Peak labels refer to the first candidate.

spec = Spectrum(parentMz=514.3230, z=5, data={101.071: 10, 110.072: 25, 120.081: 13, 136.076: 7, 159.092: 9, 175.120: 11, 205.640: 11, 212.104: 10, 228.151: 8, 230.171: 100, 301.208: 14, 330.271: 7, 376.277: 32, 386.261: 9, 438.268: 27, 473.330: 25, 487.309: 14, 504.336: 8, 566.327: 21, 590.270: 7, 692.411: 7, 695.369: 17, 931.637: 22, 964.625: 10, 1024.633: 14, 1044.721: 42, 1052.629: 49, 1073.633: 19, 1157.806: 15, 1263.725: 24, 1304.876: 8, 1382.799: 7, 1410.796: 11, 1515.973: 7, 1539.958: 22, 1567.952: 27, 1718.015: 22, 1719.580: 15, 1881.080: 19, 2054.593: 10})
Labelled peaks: y1 = 376.277 | y2 = 473.330 | y4 = 931.637 | y5 = 1044.721 | y6 = 1157.806 | y7 = 1304.876 | y9 = 1515.973 | b1 = 301.208 | b2 = 438.268 | b3 = 566.327 | b4 = 695.369 | b5 = 1052.629 | b7 = 1263.725 | b8 = 1410.796 | a5 = 1024.633 | a8 = 1382.799 | int. PN = 212.104 | int. EK(tmt) = 487.309 | imm Q = 101.071 | imm H = 110.072 | imm F = 120.081 | tag ion = 230.171
Proposed sequence: (tmt)-AHQEK(tmt)PNFIIK(tmt)TPK(tmt)
Match probability: 99%
Modified residues: a TMT 6/10/11-plex tag on the N-terminus, a TMT 6/10/11-plex tag on K5, a TMT 6/10/11-plex tag on K11 and a TMT 6/10/11-plex tag on K14; Monoisotopic mass: 2566.5771 Da; Precursor mass error: +0.6 ppm; Matched intensity: 69%; Source protein: Histidine--tRNA ligase, mitochondrial (HARS2, P49590); Location: 48-61; Species: Homo sapiens; Measured neutral mass: 2566.579 Da

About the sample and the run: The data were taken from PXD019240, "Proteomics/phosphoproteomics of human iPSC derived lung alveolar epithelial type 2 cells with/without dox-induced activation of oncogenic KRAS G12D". The origin of the sample is Homo sapiens. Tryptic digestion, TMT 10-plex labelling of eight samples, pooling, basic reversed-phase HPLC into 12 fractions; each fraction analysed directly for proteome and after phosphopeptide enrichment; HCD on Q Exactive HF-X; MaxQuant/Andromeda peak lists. Recorded for this sample: strain: iPSC line with NKX2-1 GFP and SFTPC tdTomato reporters; material: iPSC-derived alveolar epithelial type 2 cells; genotype: doxycycline-inducible KRAS G12D in AAVS1; extract: whole proteome; tmt mix: doxycycline vs vehicle. Digestion enzyme: trypsin. These spectra were measured on Q Exactive HF-X. Multiply charged fragments may be listed at their singly charged m/z, since the data were charge-deconvoluted.